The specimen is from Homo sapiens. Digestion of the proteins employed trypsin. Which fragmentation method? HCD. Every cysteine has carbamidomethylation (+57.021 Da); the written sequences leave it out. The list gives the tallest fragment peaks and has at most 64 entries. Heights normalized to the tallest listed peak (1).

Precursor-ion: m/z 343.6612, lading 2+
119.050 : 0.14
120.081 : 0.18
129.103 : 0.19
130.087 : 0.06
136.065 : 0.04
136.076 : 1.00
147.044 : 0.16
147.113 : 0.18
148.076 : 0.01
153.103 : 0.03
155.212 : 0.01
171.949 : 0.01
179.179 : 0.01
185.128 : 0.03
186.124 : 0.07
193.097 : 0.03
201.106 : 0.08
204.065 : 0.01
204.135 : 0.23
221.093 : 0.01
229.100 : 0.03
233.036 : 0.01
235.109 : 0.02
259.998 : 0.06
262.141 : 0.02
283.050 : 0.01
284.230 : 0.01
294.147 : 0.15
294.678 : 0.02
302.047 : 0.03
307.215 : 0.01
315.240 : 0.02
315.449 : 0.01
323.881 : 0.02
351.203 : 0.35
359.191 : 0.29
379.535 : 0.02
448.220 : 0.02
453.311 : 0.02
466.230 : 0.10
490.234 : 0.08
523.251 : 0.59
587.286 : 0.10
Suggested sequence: YGDFGK - very strong
Chemical formula: C32H43N7O10
Calculated mass: 685.3071 Da
Bond coverage: 5 of 5
Source protein: Carbonic anhydrase 2 (CA2, P00918)
Protein's organism: Homo sapiens
Fragment ions: 147.11 -> y1, 204.14 -> y2, 351.20 -> y3, 466.23 -> y4, 523.25 -> y5, 221.09 -> b2, 129.10 -> y1-H2O, 130.09 -> y1-NH3, 186.12 -> y2-H2O, 448.22 -> y4-H2O, 193.10 -> a2, 120.08 -> imm F, 136.08 -> imm Y